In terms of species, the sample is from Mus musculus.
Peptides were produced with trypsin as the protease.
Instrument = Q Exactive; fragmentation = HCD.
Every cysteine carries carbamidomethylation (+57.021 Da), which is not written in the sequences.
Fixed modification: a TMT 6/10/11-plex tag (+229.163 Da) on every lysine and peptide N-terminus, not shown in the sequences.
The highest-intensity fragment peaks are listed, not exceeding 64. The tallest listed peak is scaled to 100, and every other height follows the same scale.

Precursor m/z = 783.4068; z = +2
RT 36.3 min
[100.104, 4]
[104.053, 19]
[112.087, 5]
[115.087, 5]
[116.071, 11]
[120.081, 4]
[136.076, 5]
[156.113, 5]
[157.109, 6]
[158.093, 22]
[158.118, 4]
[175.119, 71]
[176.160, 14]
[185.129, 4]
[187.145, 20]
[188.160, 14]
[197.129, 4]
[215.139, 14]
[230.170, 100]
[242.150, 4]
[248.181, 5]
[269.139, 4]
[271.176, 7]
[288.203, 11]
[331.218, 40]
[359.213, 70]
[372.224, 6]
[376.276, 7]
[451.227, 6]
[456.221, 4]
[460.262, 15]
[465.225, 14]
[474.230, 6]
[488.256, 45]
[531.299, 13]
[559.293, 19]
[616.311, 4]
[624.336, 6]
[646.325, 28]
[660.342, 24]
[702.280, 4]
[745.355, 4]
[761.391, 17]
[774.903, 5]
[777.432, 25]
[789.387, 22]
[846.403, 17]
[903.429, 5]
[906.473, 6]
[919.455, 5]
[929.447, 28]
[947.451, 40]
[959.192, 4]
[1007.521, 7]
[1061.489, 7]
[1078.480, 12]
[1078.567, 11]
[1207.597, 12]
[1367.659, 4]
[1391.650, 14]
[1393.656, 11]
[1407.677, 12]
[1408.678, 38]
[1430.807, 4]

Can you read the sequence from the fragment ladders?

The precursor appears at m/z 783.4068 with charge 2+; its neutral mass is 1564.799 Da.

y series, C-terminal end first, starting from the mass of water plus a proton (19.018):
y1 175.119: +156.101 = R
y2 288.203: +113.084 = L/I
y(n) 777.432: +489.229 = an unread stretch
y(n) 906.473: +129.041 = E
y(n) 1007.521: +101.048 = T
y(n) 1078.567: +71.046 = A
y(n) 1207.597: +129.030 = E
MH+ exceeds the last y ion by 358.21, corresponding to E with the terminal +229.16

b ladder from the N-terminus, baseline proton = 1.007:
b1 359.213: +358.206 = E with the terminal +229.16
b2 488.256: +129.043 = E
b3 559.293: +71.037 = A
b4 660.342: +101.049 = T
b5 789.387: +129.045 = E
b6 846.403: +57.016 = G
b7 947.451: +101.048 = T

Given the precursor mass, the b ion at 947.451 and the y ion at 288.203 break bonds that are 331.16 apart: an unread stretch

Putting the steps together: EEATEGT[331.16 Da]LR. This is not a full sequence. Each L may be isoleucine.

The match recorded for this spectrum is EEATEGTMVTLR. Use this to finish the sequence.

331.16 Da is MVT, whose residues add up to 331.157.
Total: 1564.797 Da calculated, 1564.799 Da from the precursor.

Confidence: 0.99
Fragment matches: 104.053: Imm-M; 112.087: Imm-R-NH3; 157.109: y1-H2O; 158.093: y1-NH3; 175.119: y1; 187.145: TL-CO internal; 197.129: TL-H2O internal; 215.139: TL internal; 230.170: whole tag; 271.176: y2-NH3; 288.203: y2; 331.218: a1; 359.213: b1; 372.224: y3-NH3; 460.262: a2; 488.256: b2; 531.299: a3; 559.293: b3; 660.342: b4; 761.391: a5; 777.432: y7; 789.387: b5; 846.403: b6; 906.473: y8; 919.455: a7; 929.447: b7-H2O; 947.451: b7; 1007.521: y9; 1078.567: y10; 1207.597: y11